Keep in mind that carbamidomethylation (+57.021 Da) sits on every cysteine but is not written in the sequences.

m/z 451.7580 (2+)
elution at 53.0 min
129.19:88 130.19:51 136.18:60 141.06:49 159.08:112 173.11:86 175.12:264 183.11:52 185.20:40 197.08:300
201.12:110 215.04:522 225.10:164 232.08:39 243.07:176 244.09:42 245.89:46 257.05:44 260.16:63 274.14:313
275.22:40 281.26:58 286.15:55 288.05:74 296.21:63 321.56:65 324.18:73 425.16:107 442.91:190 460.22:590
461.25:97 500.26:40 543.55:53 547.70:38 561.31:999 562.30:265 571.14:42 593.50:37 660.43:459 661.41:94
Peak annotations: {"175.12": "y(1)", "274.14": "y(2)", "460.22": "y(3)", "561.31": "y(4)", "281.26": "y(4)(2+)", "660.43": "y(5)", "243.07": "b(2)", "257.05": "y(2)-NH3", "225.10": "b(2)-H2O", "324.18": "b(3)-H2O", "425.16": "b(4)-H2O", "215.04": "a(2)", "442.91": "parent-H2O(2+)", "159.08": "imm(W)", "461.25": "y(3)+i", "562.30": "y(4)+i", "661.41": "y(5)+i"}
Proposed sequence: ELVTWVR (prob. 99%)
Elemental formula: C42H67N11O11
Intensity explained: 75%
Backbone bonds with an ion: 5 of 6
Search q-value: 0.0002
Source protein: Acetyl-coenzyme A synthetase (acsA, A9W5V0)
Location: 577-583
Taxon: Methylorubrum extorquens
Measured neutral mass: 901.501 Da
Order not shown by the fragments: E1-L2

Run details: Sample source (organism): Methylorubrum extorquens PA1. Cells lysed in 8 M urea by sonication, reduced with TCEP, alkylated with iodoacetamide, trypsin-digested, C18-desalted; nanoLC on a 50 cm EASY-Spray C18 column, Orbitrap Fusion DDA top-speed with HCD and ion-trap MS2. Conditions of this sample: strain: PA1; material: bacterial cells; setting: in planta (Arabidopsis thaliana phyllosphere). Proteins were proteolysed with trypsin. Measured on Orbitrap Fusion (HCD). Fragment masses are of low resolution, good to about 0.5 m/z.